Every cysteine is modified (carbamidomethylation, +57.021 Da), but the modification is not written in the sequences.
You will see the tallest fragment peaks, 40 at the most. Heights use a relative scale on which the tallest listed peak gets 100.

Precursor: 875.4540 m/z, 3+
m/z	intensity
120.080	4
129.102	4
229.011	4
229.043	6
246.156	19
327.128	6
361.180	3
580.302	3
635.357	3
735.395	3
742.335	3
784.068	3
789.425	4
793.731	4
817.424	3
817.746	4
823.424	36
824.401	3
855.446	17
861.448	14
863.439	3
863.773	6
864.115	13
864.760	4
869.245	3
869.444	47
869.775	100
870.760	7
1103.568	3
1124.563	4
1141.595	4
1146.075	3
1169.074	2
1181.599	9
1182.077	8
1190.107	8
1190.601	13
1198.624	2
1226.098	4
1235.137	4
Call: (+42.01)-SELEQLRQEAEQLRNQIRDAR (prob. 0.60)
Precursor neutral mass: 2623.340 Da
Annotation: 246.16 y2, 361.18 y3, 635.36 y10^2+, 735.40 y12^2+, 789.43 y19^3+, 855.45 y7-17, 869.44 prec-18^3+, 869.78 prec-17^3+, 1181.60 b19-17^2+, 1190.11 b19^2+, 1190.60 b19^2+ M+1

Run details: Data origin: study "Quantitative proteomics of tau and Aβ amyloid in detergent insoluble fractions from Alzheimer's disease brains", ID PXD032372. Origin (species): Homo sapiens. Sample details: material: frontal cortex; clinical group: Alzheimer's disease. For digestion, Lys-N was used. Fragment spectra were generated by HCD and measured on Orbitrap Eclipse.